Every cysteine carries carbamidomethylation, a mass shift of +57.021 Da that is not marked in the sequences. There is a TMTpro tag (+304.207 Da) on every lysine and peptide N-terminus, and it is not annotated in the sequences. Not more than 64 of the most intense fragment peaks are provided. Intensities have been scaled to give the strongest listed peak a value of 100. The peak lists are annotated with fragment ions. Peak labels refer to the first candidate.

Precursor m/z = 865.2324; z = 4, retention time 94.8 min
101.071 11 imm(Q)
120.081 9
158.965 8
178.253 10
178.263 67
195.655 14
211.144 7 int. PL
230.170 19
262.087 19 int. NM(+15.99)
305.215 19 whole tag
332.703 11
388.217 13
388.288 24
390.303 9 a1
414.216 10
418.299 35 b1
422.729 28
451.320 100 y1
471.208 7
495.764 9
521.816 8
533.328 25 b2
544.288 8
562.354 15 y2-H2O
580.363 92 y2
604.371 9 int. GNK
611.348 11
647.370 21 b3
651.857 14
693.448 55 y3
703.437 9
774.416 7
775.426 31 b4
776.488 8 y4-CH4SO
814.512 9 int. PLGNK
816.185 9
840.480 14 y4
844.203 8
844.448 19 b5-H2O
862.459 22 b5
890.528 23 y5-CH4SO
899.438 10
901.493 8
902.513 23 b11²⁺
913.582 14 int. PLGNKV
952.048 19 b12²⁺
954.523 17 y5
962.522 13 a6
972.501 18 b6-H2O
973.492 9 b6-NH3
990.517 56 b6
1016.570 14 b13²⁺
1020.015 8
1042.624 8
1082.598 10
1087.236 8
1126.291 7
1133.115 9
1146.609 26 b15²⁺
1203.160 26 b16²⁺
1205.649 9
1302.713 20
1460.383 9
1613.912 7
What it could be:
1) IDNQSQPLGNKVEMEIVNM(+15.99)LEK [99%]
Formula: C131[13C]21H256N32[15N]6O47S2
Calculated mass: 3456.8778 Da
Error: +6.6 ppm
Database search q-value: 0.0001
Species: Mus musculus
Residues the ladder does not order: P7-K11, M14-E15

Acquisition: The sample derives from Mus musculus. Experimental condition: material: heart. Peptides were generated by digestion with trypsin. Setup: Orbitrap Fusion Lumos, HCD.